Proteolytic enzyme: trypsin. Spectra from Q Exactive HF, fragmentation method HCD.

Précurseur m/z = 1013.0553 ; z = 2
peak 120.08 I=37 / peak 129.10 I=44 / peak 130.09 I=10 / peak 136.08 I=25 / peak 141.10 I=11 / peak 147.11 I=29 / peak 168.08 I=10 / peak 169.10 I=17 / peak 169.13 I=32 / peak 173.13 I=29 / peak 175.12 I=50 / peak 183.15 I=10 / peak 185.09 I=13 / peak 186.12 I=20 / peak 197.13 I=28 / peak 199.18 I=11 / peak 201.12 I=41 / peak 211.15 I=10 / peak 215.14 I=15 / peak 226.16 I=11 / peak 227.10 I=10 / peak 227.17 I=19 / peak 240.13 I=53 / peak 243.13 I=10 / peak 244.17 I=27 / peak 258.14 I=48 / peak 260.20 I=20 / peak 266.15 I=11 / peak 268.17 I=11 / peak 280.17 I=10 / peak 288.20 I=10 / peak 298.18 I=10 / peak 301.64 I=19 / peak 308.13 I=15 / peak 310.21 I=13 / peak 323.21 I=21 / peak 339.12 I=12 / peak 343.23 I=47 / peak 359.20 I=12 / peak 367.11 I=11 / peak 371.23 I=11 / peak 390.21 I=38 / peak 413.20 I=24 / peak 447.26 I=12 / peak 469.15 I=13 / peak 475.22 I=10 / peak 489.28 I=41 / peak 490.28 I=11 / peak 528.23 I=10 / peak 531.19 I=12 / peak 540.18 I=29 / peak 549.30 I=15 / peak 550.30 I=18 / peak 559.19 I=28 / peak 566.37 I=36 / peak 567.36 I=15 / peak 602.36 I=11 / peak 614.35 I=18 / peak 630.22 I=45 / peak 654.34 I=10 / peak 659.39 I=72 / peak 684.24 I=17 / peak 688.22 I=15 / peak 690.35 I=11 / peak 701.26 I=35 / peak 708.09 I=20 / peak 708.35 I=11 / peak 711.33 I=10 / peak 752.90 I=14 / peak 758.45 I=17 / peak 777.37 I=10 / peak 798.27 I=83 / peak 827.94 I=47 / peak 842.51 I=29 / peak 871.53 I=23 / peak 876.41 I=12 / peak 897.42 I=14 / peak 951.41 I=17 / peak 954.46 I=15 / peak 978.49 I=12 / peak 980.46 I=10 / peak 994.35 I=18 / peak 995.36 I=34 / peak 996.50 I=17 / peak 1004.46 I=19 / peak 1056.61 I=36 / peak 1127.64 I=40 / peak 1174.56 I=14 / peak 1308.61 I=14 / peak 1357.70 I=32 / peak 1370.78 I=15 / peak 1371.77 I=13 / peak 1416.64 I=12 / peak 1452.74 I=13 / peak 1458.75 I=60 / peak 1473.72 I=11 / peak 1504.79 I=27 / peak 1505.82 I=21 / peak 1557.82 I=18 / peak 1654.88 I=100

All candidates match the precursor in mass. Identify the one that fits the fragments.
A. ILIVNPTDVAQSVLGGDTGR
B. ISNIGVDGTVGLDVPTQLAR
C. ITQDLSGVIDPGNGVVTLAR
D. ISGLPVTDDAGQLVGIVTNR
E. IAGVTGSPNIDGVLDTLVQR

ISGLPVTDDAGQLVGIVTNR, listed as D.

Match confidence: 0.99
Assigned peaks:
175.12: y1
390.21: y3
489.28: y4
602.36: y5
659.39: y6
758.45: y7
871.53: y8
1056.61: y10
1127.64: y11
1357.70: y13
1458.75: y14
1557.82: y15
1654.88: y16
827.94: y16^2
201.12: b2
258.14: b3
371.23: b4
240.13: b3-H2O
173.13: a2
343.23: a4
268.17: int(GLP)
280.17: int(PVT-H2O)
298.18: int(PVT)
310.21: int(LPV)
413.20: int(PVTD)
528.23: int(PVTDD)